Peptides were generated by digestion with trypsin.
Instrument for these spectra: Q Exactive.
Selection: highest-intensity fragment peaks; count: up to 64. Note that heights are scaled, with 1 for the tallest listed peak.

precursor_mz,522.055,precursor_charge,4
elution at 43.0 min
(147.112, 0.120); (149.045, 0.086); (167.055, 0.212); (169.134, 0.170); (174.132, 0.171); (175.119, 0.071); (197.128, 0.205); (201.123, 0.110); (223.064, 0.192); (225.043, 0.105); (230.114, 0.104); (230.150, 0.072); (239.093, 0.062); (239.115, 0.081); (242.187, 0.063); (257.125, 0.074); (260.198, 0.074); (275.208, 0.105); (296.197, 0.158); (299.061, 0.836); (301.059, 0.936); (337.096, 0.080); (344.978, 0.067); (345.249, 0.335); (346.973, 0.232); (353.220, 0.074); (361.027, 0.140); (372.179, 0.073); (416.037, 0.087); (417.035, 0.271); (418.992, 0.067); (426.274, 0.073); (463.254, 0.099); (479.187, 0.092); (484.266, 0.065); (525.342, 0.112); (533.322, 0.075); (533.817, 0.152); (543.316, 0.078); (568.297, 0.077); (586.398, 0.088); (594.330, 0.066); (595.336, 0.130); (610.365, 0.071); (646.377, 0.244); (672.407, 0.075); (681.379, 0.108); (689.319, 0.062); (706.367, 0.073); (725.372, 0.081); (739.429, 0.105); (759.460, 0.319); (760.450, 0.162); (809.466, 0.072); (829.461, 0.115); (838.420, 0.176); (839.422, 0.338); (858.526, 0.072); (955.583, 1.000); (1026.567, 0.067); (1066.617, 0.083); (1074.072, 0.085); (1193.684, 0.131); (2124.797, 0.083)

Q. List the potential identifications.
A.
1) TKPVVFTTQQPVIEELKK: 99%

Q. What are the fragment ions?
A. 147.112 y1+, 230.150 b2+, 275.208 y2+, 296.197 internal PVV, 372.179 internal IEE, 426.274 b4+, 525.342 b5+, 533.322 y9-H2O++, 568.297 internal PVIEE, 646.377 y5+, 672.407 b6+, 681.379 internal PVIEEL, 759.460 y6+, 858.526 y7+, 955.583 y8+, 1066.617 y9-NH3+, 1193.684 y10-H2O+

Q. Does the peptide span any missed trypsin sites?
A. Yes, 1: after K17.